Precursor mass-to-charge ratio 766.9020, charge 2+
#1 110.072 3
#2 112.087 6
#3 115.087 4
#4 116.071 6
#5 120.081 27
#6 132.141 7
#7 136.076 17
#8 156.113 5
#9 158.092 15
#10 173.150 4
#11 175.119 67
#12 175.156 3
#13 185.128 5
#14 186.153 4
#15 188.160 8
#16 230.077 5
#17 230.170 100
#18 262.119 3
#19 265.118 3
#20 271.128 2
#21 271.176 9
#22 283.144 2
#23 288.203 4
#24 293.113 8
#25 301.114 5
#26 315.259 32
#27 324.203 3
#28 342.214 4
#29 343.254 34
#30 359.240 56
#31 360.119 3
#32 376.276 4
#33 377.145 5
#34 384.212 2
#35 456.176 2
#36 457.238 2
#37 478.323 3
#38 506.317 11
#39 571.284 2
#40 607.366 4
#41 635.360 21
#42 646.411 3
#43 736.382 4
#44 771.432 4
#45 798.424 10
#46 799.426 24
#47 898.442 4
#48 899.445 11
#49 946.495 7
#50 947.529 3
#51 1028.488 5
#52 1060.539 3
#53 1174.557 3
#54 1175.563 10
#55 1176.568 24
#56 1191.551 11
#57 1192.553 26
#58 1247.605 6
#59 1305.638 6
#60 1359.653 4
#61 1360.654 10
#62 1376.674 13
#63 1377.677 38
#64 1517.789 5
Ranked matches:
#1 [TMT6plex]-IYEYFNDALR (prob. 99%)
Theoretical neutral mass: 1531.7874 Da
Intensity explained: 63%
Precursor neutral mass: 1531.789 Da
Residues the ladder does not order: F5-D7
Peak annotations: 230.170 (intact tag) | 175.119 (y1) | 359.240 (y3) | 343.254 (b1) | 315.259 (a1) | 120.081 (imm F) | 635.360 (b3) | 136.076 (imm Y) | 158.092 (y1-NH3) | 506.317 (b2) | 798.424 (b4) | 271.176 (y2-NH3) | 293.113 (int. YE) | 112.087 (imm R-NH3) | 230.077 (int. ND) | 301.114 (int. NDA) | 185.128 (int. AL) | 377.145 (int. FND) | 288.203 (y2) | 898.442 (y7) | 607.366 (a3) | 342.214 (y3-NH3) | 262.119 (int. FN) | 478.323 (a2) | 265.118 (int. YE-CO) | 1174.557 (b7) | 571.284 (y5-NH3) | 456.176 (int. YEY) | 457.238 (y4-NH3)

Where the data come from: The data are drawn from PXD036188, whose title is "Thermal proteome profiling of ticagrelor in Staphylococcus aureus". Sample: Staphylococcus aureus. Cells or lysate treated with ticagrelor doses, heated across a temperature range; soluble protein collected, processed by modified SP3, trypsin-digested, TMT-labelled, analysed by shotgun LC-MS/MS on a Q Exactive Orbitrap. Experimental condition: tmt mix: ticagrelor doses and temperatures (2D thermal proteome profiling). Proteolytic enzyme: trypsin. Note that the instrument was Q Exactive.